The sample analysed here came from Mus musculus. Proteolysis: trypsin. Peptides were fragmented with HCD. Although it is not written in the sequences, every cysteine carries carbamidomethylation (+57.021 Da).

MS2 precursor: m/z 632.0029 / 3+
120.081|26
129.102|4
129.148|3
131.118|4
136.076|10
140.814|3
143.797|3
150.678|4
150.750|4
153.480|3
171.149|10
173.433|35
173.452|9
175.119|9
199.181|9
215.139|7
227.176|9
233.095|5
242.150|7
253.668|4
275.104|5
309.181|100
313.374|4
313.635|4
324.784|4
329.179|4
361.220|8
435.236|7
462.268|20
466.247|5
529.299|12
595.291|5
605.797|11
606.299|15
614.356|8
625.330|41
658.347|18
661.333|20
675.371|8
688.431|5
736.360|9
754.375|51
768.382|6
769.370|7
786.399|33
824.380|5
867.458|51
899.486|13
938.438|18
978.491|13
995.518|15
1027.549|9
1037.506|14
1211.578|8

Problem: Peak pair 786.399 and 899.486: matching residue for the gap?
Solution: Gap: 113.087 | Match: leucine or isoleucine (L/I) | Residue mass: 113.084

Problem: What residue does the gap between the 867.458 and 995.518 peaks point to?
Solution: gap=128.060; residue=glutamine (Q); residue mass=128.059

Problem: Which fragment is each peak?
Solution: 136.076 Y immonium; 175.119 y1; 242.150 int. QL; 329.179 b3; 361.220 y3; 462.268 y4; 529.299 b5; 625.330 y5; 658.347 b6; 736.360 y6-H2O; 754.375 y6; 769.370 b7-NH3; 786.399 b7; 867.458 y7; 899.486 b8; 978.491 y8-NH3; 995.518 y8; 1027.549 b9

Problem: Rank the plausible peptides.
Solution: KAESLEQLQLEYTSVR [very high, 99%]
Apparently also in the isolation window: LLVNYPEPYR, 2+, precursor 632.34. Ions: 227.176 b2; 435.236 y3; 661.333 y5; 938.438 y7; 1037.506 y8